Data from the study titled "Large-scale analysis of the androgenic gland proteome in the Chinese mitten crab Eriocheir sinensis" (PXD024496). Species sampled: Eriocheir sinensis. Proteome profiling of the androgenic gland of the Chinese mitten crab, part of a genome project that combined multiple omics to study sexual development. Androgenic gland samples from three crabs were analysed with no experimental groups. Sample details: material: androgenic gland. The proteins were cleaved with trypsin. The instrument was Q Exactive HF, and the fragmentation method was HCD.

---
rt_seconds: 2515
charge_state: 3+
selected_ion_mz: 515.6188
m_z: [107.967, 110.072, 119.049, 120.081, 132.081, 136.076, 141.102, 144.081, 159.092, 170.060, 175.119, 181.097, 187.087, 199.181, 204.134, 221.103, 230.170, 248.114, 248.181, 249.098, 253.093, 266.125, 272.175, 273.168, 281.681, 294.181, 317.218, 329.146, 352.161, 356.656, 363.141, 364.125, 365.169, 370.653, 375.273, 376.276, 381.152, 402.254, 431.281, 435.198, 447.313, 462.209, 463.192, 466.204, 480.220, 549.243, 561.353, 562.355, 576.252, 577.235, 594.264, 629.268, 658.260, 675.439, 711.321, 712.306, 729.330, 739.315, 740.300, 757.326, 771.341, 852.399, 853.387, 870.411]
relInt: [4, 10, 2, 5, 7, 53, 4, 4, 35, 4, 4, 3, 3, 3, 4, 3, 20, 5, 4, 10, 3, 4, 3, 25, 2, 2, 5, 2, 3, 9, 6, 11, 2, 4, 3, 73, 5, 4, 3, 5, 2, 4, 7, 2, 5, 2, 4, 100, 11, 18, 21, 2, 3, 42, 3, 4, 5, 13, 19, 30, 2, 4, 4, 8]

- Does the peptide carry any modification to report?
  Reportable modification: yes; a TMT 6/10/11-plex tag on K10.

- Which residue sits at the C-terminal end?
  K = lysine.

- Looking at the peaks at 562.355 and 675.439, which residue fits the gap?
  The spacing of 113.084 matches leucine or isoleucine (L/I), whose residue mass is 113.084.

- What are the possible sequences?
  QHDVNYLLWK[+229.1629] [0.99]

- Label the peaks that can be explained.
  {"immonium H": 110.072, "immonium Y": 136.076, "immonium W": 159.092, "cleaved tag": 230.170, "b(2)-H2O": 248.114, "b(2)-NH3": 249.098, "int HD": 253.093, "b(2)": 266.125, "y(2)-NH3++": 273.168, "y(2)++": 281.681, "int DVN": 329.146, "int HDV": 352.161, "b(3)-H2O": 363.141, "b(3)-NH3": 364.125, "b(6)-NH3++": 370.653, "y(1)": 376.276, "b(3)": 381.152, "b(4)-H2O": 462.209, "b(4)-NH3": 463.192, "int HDVN": 466.204, "b(4)": 480.220, "y(2)": 562.355, "b(5)-H2O": 576.252, "b(5)-NH3": 577.235, "b(5)": 594.264, "y(3)": 675.439, "a(6)": 729.330, "b(6)-H2O": 739.315, "b(6)-NH3": 740.300, "b(6)": 757.326, "b(7)-H2O": 852.399, "b(7)-NH3": 853.387, "b(7)": 870.411}

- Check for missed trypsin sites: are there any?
  None were missed.

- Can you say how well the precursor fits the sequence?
  Referenced to the computed m/z of 515.6189, the error is -0.3 ppm.

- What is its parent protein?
  Hemocyanin subunit 6 (K4EJG5), residues 47 to 56.

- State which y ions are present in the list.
  y1, y2 and y3.